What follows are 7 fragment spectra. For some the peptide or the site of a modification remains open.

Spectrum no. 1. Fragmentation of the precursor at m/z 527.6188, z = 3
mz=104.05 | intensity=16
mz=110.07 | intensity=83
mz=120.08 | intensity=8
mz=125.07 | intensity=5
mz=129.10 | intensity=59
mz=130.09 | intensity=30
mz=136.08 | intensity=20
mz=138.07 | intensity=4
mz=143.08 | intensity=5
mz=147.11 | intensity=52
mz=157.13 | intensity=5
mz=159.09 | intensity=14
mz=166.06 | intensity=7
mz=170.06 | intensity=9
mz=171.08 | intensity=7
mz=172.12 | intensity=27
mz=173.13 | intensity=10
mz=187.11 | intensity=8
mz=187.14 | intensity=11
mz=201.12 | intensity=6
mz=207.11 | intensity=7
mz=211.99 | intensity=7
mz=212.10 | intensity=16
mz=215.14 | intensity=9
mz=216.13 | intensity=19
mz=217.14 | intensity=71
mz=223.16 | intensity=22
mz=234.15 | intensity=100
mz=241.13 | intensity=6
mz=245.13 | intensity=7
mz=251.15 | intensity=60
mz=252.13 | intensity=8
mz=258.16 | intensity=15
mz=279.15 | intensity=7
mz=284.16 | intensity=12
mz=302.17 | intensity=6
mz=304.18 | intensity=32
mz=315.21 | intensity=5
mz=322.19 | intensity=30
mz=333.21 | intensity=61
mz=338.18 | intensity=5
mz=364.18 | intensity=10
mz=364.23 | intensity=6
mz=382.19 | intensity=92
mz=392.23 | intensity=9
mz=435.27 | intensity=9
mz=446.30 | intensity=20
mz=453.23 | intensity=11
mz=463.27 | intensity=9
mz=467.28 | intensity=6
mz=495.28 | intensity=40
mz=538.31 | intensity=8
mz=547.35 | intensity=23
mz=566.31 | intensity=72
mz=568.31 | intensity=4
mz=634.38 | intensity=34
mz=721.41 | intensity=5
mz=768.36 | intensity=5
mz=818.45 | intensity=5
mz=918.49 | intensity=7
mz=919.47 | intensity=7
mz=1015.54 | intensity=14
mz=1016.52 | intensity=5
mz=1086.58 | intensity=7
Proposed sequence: MIHLAPNT[-18.0106]SSTIVSK
Posterior probability: 80%
Next best: MIHLAPNTS[-18.0106]STIVSK (prob. 5%)
Neutral mass: 1579.835 Da
Fragment assignments for the first candidate: immonium M = 104.05 | immonium H = 110.07 | y1-18 = 129.10 | y1-17 = 130.09 | int(T[-18.0106]S-28) = 143.08 | y1 = 147.11 | int(T[-18.0106]S) = 171.08 | int(VS) = 187.11 | int(PN) = 212.10 | y4-17^2 = 215.14 | y2-18 = 216.13 | a2 = 217.14 | int(IH-28) = 223.16 | y2 = 234.15 | b2 = 245.13 | int(IH) = 251.15 | int(STI-18) = 284.16 | int(STI) = 302.17 | y3-18 = 315.21 | int(HLA) = 322.19 | y3 = 333.21 | b3-18 = 364.18 | int(IHL) = 364.23 | b3 = 382.19 | int(IHLA) = 435.27 | y4 = 446.30 | a4 = 467.28 | b4 = 495.28 | y5 = 547.35 | b5 = 566.31 | y6 = 634.38 | y7 = 721.41 | y9 = 918.49 | y10 = 1015.54 | y11 = 1086.58

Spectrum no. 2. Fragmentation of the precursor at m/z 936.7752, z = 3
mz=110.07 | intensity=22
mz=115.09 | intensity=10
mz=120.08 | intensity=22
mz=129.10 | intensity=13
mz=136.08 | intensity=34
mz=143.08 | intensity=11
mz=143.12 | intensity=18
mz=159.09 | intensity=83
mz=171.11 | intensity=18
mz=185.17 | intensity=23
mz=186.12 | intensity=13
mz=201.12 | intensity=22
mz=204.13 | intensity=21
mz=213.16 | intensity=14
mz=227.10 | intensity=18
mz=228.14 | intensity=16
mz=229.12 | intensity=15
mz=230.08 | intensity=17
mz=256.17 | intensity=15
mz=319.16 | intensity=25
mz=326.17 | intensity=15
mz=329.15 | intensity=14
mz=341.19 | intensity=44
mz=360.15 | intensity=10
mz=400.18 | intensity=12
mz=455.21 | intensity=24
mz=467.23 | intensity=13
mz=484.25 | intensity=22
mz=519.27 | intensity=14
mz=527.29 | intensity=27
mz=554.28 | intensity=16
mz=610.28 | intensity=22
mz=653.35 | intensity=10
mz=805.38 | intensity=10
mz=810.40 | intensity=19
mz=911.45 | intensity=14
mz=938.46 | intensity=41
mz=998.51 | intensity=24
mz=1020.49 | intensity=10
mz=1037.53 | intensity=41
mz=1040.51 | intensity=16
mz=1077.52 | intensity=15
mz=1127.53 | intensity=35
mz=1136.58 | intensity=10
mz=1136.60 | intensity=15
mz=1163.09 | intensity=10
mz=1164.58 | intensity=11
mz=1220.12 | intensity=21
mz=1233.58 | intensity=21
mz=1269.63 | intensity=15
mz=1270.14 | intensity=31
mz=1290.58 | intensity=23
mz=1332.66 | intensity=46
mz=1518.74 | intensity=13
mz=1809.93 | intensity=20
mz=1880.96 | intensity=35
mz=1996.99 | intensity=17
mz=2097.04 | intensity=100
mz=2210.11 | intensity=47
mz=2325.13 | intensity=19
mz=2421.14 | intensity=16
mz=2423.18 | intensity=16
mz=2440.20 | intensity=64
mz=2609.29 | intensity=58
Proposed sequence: DLENFRVPFDVWYSETSLYQN[+0.9840]GK
Posterior probability: 90%
PTMs: deamidation on N21; Calculated monoisotopic mass: 2807.3079 Da; Backbone bonds with an ion: 10 of 22; Neutral mass: 2807.304 Da
Fragment assignments: immonium F = 120.08 | y1-18 = 129.10 | immonium Y = 136.08 | immonium W = 159.09 | y2-18 = 186.12 | a2 = 201.12 | y2 = 204.13 | b2 = 229.12 | y3 = 319.16 | int(PFD) = 360.15 | y5 = 610.28 | y7 = 810.40 | y8 = 911.45 | y10 = 1127.53 | b10 = 1233.58 | y11 = 1290.58 | b11 = 1332.66 | b12 = 1518.74

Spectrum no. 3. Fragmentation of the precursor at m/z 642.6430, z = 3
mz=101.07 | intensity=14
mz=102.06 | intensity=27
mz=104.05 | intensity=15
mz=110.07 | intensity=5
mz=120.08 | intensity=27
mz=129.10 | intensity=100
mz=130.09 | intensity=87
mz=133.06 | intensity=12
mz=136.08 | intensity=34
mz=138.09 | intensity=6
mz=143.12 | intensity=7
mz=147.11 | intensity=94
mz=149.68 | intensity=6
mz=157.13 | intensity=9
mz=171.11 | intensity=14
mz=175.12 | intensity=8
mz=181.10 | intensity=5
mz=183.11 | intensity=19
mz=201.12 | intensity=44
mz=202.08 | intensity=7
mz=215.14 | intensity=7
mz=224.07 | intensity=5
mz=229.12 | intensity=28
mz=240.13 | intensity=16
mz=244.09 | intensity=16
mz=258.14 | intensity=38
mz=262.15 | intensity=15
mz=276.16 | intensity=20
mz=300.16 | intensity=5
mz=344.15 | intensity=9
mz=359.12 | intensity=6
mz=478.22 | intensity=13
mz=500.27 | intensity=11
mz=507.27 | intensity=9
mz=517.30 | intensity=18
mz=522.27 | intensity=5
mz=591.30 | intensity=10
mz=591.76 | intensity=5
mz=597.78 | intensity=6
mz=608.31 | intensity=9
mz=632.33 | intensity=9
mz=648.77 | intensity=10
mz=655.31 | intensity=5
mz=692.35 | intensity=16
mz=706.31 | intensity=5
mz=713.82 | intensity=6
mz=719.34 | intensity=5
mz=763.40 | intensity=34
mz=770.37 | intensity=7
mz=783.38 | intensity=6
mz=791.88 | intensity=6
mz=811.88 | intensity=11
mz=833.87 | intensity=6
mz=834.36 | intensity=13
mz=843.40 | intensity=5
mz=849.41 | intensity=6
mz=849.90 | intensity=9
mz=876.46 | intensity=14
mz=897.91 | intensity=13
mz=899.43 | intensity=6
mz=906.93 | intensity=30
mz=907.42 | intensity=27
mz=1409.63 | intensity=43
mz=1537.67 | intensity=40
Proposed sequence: unknown
Neutral mass: 1924.907 Da

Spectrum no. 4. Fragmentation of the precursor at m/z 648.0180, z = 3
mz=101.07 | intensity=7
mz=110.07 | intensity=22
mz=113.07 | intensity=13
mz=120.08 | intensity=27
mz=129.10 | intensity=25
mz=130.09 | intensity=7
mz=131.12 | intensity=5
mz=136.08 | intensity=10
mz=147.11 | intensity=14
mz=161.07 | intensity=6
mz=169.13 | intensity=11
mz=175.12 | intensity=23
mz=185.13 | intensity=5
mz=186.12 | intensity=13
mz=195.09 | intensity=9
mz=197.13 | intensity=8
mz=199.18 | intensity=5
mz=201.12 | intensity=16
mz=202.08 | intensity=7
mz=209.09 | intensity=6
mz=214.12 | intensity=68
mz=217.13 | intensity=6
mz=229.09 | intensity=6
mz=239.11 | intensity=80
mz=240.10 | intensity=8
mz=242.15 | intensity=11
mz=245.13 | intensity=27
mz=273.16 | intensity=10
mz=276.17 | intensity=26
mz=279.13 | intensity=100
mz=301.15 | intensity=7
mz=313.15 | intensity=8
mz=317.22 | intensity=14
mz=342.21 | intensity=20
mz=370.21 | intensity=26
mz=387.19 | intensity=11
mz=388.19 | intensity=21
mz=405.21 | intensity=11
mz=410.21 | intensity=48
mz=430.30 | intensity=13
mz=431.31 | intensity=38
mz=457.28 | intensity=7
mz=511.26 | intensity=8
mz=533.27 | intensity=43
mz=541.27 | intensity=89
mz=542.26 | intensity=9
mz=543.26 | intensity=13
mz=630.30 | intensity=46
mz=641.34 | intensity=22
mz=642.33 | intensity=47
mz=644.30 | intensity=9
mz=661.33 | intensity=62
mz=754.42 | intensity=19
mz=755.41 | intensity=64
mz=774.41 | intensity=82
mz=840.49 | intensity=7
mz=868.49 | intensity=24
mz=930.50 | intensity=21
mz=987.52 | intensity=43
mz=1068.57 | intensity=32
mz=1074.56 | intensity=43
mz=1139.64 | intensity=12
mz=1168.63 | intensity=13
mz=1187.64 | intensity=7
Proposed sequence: RQEQ[+0.9840]VLLSGGVIQQETR
Posterior probability: 50%
Next best: RQ[+0.9840]EQVLLSGGVIQQETR (prob. 45%)
Neutral mass: 1941.032 Da
Fragment assignments for the first candidate: immonium Q = 101.07 | y1 = 175.12 | int(SGG) = 202.08 | int(GGV) = 214.12 | y2 = 276.17 | int(SGGV) = 301.15 | b5-17^2 = 313.15 | int(IQQ) = 370.21 | y3-17 = 388.19 | y3 = 405.21 | y4 = 533.27 | b4 = 543.26 | b5 = 642.33 | y5-17 = 644.30 | y5 = 661.33 | b6 = 755.41 | y6 = 774.41 | a7 = 840.49 | b7 = 868.49 | y8 = 930.50 | y9 = 987.52 | y10 = 1074.56 | b11 = 1168.63 | y11 = 1187.64

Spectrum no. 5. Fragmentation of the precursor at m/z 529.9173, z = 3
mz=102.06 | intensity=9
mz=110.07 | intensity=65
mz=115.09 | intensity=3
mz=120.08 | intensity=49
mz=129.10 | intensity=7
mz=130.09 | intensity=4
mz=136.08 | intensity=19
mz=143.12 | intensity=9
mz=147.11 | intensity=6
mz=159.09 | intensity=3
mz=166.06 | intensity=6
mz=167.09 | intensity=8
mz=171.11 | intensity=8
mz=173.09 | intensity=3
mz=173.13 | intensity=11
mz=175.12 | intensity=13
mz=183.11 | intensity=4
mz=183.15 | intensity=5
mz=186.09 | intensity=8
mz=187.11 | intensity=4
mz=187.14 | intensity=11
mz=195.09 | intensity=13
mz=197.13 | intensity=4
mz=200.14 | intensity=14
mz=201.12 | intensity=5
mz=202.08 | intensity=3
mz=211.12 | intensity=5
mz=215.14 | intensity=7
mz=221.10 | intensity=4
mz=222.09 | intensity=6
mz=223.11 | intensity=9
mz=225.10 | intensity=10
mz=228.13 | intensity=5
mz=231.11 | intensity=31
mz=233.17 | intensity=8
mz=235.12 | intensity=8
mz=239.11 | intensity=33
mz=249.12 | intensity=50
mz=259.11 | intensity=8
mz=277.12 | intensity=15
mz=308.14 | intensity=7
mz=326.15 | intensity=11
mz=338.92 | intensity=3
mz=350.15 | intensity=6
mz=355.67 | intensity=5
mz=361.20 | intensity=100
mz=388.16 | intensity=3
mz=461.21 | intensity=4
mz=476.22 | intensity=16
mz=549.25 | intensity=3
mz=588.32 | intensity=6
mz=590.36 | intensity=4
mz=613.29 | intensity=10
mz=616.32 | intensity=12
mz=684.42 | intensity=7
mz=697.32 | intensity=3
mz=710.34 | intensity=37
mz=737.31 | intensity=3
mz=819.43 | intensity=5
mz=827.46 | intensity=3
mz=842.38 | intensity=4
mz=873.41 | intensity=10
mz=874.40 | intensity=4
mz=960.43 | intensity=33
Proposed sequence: EFITHSYPHDWR
Posterior probability: 99%
PTMs: none; Calculated monoisotopic mass: 1586.7266 Da; Backbone bonds with an ion: 9 of 11; Neutral mass: 1586.730 Da
Fragment assignments: a1 = 102.06 | immonium H = 110.07 | immonium F = 120.08 | immonium Y = 136.08 | immonium W = 159.09 | y1 = 175.12 | int(IT-28) = 187.14 | int(IT-18) = 197.13 | int(TH-28) = 211.12 | int(IT) = 215.14 | int(TH-18) = 221.10 | int(HS) = 225.10 | int(PH) = 235.12 | int(TH) = 239.11 | a2 = 249.12 | b2-18 = 259.11 | b2 = 277.12 | int(THS-18) = 308.14 | int(THS) = 326.15 | int(PHD) = 350.15 | y5^2 = 355.67 | y2 = 361.20 | int(HSY) = 388.16 | y3 = 476.22 | y8^2 = 549.25 | y4 = 613.29 | y5 = 710.34 | y6 = 873.41 | y7 = 960.43

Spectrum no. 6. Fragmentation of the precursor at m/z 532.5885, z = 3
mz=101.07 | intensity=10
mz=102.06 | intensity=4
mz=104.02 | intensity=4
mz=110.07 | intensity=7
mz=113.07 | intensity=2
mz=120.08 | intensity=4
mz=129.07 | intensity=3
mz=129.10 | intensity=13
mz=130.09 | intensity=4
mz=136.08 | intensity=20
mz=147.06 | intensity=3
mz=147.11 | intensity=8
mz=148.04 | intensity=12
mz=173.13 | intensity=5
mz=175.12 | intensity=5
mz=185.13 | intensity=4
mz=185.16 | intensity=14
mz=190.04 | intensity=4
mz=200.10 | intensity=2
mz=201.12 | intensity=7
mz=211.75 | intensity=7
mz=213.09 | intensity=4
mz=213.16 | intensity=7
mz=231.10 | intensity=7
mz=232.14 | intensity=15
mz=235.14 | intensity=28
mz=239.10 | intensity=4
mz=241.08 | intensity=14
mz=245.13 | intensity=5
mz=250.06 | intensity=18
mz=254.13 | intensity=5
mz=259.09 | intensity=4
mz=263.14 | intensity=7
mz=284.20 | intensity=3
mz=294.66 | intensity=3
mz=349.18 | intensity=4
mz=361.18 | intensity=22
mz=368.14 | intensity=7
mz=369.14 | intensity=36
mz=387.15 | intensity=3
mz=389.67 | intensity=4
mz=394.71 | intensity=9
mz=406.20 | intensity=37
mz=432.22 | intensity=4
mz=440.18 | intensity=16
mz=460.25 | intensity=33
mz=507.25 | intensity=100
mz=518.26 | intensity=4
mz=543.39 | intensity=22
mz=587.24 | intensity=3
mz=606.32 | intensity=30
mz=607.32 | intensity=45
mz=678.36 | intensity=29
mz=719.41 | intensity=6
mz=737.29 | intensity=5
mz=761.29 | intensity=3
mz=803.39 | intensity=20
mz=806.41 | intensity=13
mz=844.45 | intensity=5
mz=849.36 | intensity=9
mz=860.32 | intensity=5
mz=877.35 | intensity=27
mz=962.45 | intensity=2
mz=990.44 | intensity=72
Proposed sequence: MEQN[+0.9840]KC[+71.0371]ALVTGSSR
Posterior probability: 65%
Next best: MEQ[+0.9840]NKC[+71.0371]ALVTGSSR (prob. 20%)
Neutral mass: 1594.744 Da
Fragment assignments for the first candidate: immonium Q = 101.07 | immonium E = 102.06 | y1 = 175.12 | y2-17 = 245.13 | y5^2 = 254.13 | int(ALV) = 284.20 | y6-18^2 = 294.66 | y3 = 349.18 | y4 = 406.20 | y5 = 507.25 | y6 = 606.32 | y7 = 719.41 | a7 = 849.36 | b7-17 = 860.32 | b7 = 877.35 | a8 = 962.45 | b8 = 990.44

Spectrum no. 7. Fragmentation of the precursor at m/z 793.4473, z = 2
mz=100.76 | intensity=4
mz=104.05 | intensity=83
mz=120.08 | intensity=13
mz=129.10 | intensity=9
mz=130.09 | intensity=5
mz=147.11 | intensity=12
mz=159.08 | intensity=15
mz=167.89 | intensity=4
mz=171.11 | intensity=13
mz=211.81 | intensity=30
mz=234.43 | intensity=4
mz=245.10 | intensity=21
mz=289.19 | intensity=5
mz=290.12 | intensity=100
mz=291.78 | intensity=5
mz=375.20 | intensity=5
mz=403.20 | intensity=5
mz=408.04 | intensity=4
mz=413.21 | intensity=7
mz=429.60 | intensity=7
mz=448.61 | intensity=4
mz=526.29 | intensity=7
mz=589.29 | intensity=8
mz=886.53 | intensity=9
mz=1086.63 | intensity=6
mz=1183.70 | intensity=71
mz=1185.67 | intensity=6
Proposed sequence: no peptide assigned
Neutral mass: 1584.880 Da

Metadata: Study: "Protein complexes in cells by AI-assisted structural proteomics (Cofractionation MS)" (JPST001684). Species: Bacillus subtilis subsp. subtilis str. 168. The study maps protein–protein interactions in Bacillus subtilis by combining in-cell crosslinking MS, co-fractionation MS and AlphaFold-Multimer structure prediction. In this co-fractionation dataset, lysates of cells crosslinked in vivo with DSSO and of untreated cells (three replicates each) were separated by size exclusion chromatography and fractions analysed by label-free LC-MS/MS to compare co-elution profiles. Digest: trypsin. What were the spectra measured on? Q Exactive.